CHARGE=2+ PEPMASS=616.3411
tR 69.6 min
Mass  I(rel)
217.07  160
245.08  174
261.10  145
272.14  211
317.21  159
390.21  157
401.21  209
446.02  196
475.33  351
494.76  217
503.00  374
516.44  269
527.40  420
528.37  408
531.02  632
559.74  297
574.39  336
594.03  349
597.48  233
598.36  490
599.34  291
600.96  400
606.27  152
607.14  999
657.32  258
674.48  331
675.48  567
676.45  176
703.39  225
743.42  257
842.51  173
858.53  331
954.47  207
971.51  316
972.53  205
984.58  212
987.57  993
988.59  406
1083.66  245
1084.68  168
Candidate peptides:
- IMEGNLVGTGLK 0.99
Precursor error: +2.8 ppm; Bonds covered: 6 of 11; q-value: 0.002; From protein: 6,7-dimethyl-8-ribityllumazine synthase (ribH, A0A7V9Z3C2); Protein positions: 3-14; Residues whose order the peaks leave open: G4-L6, G8-T9, G10-K12
Annotation:
217.07  a2
245.08  b2
317.21  y3
401.21  y4-NH3 or y8^2
475.33  y5
494.76  y10^2
559.74  y11^2
574.39  y6
607.14  parent-H2O^2
858.53  y9
954.47  b10-H2O
987.57  y10
988.59  y10 M+1

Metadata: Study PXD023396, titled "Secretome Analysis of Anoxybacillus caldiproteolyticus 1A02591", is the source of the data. Source species: Thermaerobacillus caldiproteolyticus. Sample details: strain: 1A02591; material: culture supernatant (secretome); medium: casein medium (0.3% casein, 0.2% yeast extract, artificial seawater, pH 7.5); time: 12 h growth at 55°C; extract: TCA/acetone precipitated proteins, trypsin digest; genome: JAEILW000000000. Peptides were produced with trypsin as the protease. Spectra from LTQ Orbitrap Elite, fragmentation method CID. Fragments were measured at unit resolution, so match them within 0.5 m/z.